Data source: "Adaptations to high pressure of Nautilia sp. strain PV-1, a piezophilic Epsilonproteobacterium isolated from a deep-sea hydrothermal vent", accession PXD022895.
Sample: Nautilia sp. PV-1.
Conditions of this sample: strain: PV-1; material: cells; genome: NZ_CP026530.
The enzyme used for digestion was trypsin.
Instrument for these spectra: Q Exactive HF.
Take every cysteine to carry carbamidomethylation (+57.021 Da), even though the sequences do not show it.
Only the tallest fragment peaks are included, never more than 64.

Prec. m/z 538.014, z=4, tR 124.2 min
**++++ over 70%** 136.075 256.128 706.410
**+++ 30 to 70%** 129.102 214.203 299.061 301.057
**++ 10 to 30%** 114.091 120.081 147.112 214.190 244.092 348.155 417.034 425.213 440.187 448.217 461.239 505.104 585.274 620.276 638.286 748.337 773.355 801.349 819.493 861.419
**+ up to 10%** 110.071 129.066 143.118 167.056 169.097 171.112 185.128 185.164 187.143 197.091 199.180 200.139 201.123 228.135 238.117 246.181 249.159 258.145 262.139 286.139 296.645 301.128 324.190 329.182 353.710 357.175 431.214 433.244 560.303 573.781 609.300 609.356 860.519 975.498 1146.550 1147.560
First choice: EDGRPTYLAGDIIYHWDK
Probability: 90%
Mods: none | Chemical formula: C98H141N25O30 | Theoretical neutral mass: 2148.0276 Da | Explained intensity: 32% | Bonds covered: 8 of 17 | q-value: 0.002 | From protein: Arginine--tRNA ligase (argS, B9L8B8) | Residues: 291-308 | Observed mass: 2148.027 Da | Order not shown by the fragments: E1-L8, G10-I12
Annotated peaks: 147.112 is y1 +K, 262.139 is y2 +D, 448.217 is y3 +W, 585.274 is y4 +H, 748.337 is y5 +Y, 861.419 is y6 +I, 431.214 is y6 2+, 1146.550 is y9 +GDI, 573.781 is y9 2+, 609.300 is y10 2+ +A, 129.102 is y1-H2O, 440.187 is b4-H2O, 638.286 is b6-H2O, 801.349 is b7-H2O, 244.092 is AGD internal, 286.139 is GDI internal, 357.175 is LAGD internal, 110.071 is immonium H, 136.075 is immonium Y, 1147.560 is y9 iso1